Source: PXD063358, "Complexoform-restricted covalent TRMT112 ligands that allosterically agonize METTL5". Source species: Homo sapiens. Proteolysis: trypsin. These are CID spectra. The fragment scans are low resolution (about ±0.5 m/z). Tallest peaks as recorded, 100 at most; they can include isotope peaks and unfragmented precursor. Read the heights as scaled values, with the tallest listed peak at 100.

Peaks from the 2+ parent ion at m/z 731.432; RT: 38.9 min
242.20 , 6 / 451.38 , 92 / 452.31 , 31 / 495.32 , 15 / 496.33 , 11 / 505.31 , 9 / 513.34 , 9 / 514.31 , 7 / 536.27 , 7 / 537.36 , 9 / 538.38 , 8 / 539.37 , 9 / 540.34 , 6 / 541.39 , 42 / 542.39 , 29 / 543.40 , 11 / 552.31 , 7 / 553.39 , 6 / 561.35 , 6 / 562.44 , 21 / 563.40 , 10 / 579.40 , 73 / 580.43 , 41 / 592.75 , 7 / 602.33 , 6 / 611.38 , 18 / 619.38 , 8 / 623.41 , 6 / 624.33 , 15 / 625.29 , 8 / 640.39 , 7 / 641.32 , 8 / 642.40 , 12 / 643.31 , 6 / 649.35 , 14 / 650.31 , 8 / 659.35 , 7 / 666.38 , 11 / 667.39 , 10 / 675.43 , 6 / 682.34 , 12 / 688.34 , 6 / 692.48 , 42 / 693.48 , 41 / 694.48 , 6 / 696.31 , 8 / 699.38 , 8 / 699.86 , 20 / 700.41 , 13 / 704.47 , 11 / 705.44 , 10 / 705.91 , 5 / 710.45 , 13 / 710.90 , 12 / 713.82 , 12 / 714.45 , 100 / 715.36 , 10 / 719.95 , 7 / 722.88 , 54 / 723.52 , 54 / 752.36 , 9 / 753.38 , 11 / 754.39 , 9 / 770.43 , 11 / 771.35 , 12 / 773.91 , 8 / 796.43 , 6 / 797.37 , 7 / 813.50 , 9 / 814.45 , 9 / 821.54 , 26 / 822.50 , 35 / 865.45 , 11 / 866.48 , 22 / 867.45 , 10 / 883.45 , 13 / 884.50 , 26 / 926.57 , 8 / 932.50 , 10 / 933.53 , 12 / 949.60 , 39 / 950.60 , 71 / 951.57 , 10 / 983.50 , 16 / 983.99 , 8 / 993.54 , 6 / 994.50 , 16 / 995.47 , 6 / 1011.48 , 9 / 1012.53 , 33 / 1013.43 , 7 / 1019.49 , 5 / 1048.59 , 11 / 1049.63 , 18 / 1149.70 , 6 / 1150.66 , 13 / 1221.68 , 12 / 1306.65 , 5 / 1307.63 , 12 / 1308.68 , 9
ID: LQATVQELQK(tmtpro)
Estimated confidence: very strong, 98%
PTMs: a TMTpro tag on K10 | Elemental formula: C58[13C]7H113N15[15N]2O20 | Theoretical neutral mass: 1460.8523 Da | Explained intensity: 35% | Bond coverage: 8 of 9 | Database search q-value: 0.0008 | Precursor neutral mass: 1460.849 Da
Assigned peaks: y1 (451.38) | y2 (579.40) | y3 (692.48) | y4 (821.54) | y5 (949.60) | y6 (1048.59) | y7 (1149.70) | b2 (242.20) | b5 (513.34) | b6 (641.32) | b7 (770.43) | b8 (883.45) | b9 (1011.48) | y2-H2O (561.35) | y3-NH3 (675.43) | b5-H2O (495.32) | b6-H2O (623.41) | b6-NH3 (624.33) | b7-H2O (752.36) | b7-NH3 (753.38) | b8-H2O (865.45) | b8-NH3 (866.48) | b9-H2O (993.54) | b9-NH3 (994.50) | precursor-H2O^2+ (722.88) | y1 13C (452.31) | b6-NH3 13C (625.29) | b8-NH3 13C (867.45) | b9-NH3 13C (995.47)